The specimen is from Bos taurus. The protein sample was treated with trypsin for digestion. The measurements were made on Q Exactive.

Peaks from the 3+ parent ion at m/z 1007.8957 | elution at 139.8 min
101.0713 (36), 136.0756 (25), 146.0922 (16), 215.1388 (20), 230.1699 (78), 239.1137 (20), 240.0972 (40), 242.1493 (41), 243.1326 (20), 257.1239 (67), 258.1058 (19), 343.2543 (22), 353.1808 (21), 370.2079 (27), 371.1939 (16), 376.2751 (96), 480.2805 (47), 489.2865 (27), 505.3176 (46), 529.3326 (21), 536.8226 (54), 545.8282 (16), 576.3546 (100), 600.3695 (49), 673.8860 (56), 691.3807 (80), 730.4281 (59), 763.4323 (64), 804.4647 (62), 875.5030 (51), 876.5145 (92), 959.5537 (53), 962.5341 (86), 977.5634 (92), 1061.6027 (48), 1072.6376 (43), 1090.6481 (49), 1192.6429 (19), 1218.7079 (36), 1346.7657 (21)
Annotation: y1 +K[TMT6plex] (376.2751), y2 +E (505.3176), y3 +A (576.3546), y4 +D (691.3807), y5 +L (804.4647), y6 +A (875.5030), y7 +S (962.5341), y8 +V (1061.6027), y9 +M (1192.6429), b1 +[TMT6plex]-L (343.2543), b2 +W (529.3326), b3 +A (600.3695), b4 +Y (763.4323), b5 +L (876.5145), b6 +T (977.5634), b7 +I (1090.6481), b8 +Q (1218.7079), b9 +Q (1346.7657), b6-H2O (959.5537), b7-H2O (1072.6376), LT internal (215.1388), EQ-H2O internal (240.0972), IQ internal (242.1493), LE internal (243.1326), QQ internal (257.1239), EQ internal (258.1058), LEQ-H2O internal (353.1808), IQQ internal (370.2079), LEQ internal (371.1939), immonium Q (101.0713), immonium Y (136.0756), whole tag (230.1699)
Match: [TMT6plex]-LWAYLTIQQLLEQMVSALDAEK[TMT6plex], probability 0.99
Modified residues: a TMT 6/10/11-plex tag on the N-terminus and a TMT 6/10/11-plex tag on K22; Molecular formula: C133[13C]8H227N29[15N]2O39S; Mass error: -0.3 ppm; Explained intensity: 84%; Backbone bonds with an ion: 18 of 21; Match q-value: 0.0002; Protein match: Inter-alpha-trypsin inhibitor heavy chain H4 (ITIH4, Q3T052); Neutral mass: 3020.665 Da; Stretches of unproven order: L10-Q13